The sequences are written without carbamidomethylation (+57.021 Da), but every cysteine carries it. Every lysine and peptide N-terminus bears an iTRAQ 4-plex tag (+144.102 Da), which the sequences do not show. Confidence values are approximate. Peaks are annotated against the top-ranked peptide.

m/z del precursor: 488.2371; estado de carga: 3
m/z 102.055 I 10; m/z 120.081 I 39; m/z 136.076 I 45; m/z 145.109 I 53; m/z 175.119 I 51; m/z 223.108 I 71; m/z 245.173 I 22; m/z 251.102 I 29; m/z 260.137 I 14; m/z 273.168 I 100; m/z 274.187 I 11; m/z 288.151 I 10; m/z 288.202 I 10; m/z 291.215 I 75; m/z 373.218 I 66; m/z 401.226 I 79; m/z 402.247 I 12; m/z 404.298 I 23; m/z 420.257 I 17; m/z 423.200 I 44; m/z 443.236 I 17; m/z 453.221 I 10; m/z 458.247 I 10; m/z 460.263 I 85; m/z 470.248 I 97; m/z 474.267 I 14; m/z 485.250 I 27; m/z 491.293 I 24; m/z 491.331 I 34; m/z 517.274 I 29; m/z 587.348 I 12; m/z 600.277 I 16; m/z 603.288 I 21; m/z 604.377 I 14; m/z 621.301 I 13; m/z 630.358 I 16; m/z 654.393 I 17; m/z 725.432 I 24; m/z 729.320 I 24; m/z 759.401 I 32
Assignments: 175.119 y1, 485.250 y3, 600.277 y4, 729.320 y5, 423.200 b2, 621.301 b4, 603.288 b4-H2O, 102.055 E immonium, 120.081 F immonium, 136.076 Y immonium, 145.109 cleaved tag
Ranked matches:
* YDPTIEDFYR: 99%
Explained intensity: 26%
Measured neutral mass: 1461.689 Da
Order taken from the database: Y1-D2, P3-T4, F8-Y9

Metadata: Organism(s): Mus musculus. Cleavage enzyme: trypsin. For these measurements the instrument was Q Exactive.